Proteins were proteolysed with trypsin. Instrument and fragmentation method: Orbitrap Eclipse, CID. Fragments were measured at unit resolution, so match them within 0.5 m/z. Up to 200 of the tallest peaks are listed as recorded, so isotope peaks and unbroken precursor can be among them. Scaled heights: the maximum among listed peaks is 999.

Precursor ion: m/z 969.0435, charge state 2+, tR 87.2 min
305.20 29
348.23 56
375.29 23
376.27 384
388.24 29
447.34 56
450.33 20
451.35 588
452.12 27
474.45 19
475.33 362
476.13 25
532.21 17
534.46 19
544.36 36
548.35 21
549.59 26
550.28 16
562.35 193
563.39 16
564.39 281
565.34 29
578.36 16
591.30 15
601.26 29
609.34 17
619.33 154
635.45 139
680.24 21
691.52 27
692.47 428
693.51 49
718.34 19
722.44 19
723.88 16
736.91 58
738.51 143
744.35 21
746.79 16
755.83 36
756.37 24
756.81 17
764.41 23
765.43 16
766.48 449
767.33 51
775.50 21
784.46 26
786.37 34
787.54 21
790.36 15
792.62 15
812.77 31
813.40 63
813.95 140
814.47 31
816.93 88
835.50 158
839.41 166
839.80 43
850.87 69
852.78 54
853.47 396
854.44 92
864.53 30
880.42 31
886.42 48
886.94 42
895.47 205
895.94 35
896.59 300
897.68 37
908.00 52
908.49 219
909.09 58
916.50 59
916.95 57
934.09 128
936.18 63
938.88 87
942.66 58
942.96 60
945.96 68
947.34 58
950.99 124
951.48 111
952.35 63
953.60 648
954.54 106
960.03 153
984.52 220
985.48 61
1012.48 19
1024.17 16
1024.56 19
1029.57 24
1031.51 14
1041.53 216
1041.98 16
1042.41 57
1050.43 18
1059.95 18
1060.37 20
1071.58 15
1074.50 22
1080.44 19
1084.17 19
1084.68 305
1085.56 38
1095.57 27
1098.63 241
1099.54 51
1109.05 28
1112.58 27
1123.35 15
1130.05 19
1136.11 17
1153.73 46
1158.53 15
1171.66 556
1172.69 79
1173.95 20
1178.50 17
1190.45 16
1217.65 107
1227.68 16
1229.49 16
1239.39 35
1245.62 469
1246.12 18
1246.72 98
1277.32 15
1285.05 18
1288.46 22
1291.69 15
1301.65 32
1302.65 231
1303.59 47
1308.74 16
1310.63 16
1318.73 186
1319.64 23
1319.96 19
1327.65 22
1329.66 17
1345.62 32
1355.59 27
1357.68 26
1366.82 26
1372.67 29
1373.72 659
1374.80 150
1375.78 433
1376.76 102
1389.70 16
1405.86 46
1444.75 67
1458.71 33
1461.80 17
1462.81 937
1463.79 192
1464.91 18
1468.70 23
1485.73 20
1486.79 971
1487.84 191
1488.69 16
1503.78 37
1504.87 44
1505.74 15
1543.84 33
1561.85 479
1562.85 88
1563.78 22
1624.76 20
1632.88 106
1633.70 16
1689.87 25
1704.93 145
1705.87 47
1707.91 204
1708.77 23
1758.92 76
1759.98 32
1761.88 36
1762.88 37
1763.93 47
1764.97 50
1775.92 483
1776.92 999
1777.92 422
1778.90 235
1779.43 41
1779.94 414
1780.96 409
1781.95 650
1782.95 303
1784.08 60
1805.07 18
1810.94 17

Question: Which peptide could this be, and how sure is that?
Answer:
#1 [TMTpro]-AVSGFSMGGFGALK[TMTpro]: high

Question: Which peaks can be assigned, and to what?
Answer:
ion	m/z
b13+	1486.79
y12+	1462.81
b12+	1373.72
y7+	953.60
y1+	451.35
y9+	1171.66
y13+	1561.85
b10+	1245.62
b5+	766.48
y11+	1375.78
y4+	692.47
b6+	853.47
b1+	376.27
b2+	475.33
y8+	1084.68
y6+	896.59
y2+	564.39
b9+	1098.63
b11+	1302.65
b7+	984.52
b8+	1041.53
b3+	562.35
y12+ isotope	1463.79
b13+ isotope	1487.84
y10+	1318.73
y5+	839.41
b6-H2O+	835.50
b4+	619.33
prec-H2O++	960.03
b12+ isotope	1374.80
a5+	738.51
y3+	635.45
a10+	1217.65
y7+ isotope	954.54
y11+ isotope	1376.76
b6+ isotope	854.44
y13+ isotope	1562.85
y9+ isotope	1172.69
y12-H2O+	1444.75
b7+ isotope	985.48
a1+	348.23
a2+	447.34
b5+ isotope	767.33
b9+ isotope	1099.54
y4+ isotope	693.51
b11+ isotope	1303.59
y9-H2O+	1153.73
y8+ isotope	1085.56
y6+ isotope	897.68
b3-H2O+	544.36
y13-H2O+	1543.84
y2+ isotope	565.34
y11-H2O+	1357.68
b2+ isotope	476.13
y10+ isotope	1319.64
b13-H2O+	1468.70
b3+ isotope	563.39

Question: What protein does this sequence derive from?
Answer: Acyl-CoA:diacylglycerol acyltransferase (KY5_0218c, A0A291Q153), residues 172 to 185.

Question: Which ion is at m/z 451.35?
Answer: Peak at m/z 451.35, assigned y1+: the last residue (K), charge 1+.

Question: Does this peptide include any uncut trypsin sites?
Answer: None present.

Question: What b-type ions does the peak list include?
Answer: b1, b2, b3, b4, b5, b6, b7, b8, b9, b10, b11, b12 and b13.